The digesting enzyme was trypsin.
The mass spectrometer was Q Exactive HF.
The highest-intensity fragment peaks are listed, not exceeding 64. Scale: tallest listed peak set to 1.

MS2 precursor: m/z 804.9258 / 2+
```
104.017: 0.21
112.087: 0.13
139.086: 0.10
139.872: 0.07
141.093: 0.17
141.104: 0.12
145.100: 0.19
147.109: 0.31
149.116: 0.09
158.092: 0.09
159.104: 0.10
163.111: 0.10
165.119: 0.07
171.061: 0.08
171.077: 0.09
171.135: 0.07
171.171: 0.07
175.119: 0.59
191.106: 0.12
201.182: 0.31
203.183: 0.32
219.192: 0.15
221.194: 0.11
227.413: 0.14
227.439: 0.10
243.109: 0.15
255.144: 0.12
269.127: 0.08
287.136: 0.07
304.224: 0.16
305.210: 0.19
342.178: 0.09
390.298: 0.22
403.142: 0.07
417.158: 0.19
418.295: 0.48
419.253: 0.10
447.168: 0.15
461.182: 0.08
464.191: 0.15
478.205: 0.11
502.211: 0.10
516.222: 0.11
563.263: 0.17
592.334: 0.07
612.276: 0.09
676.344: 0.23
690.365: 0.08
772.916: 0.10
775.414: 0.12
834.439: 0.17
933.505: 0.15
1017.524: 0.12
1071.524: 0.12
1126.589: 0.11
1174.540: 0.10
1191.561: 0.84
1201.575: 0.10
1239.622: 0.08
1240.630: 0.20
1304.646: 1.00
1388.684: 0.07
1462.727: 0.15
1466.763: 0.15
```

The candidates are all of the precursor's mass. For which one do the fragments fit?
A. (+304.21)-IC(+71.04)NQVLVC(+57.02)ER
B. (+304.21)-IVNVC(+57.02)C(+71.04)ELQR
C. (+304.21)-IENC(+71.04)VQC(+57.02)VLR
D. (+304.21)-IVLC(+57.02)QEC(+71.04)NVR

(+304.21)-IC(+71.04)NQVLVC(+57.02)ER, choice A. The number of matched b and y ions is 11 for A, 3 for B, 3 for C and 3 for D.

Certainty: good
Assignments: 175.12 is y1; 464.19 is y3; 563.26 is y4; 676.34 is y5; 775.41 is y6; 1017.52 is y8; 1191.56 is y9; 418.30 is b1; 592.33 is b2; 834.44 is b4; 933.51 is b5; 158.09 is y1-NH3; 287.14 is y2-NH3; 447.17 is y3-NH3; 1174.54 is y9-NH3; 390.30 is a1; 342.18 is internal NQV; 417.16 is internal C(+71.04)NQ; 516.22 is internal C(+71.04)NQV; 112.09 is imm R-NH3; 305.21 is cleaved tag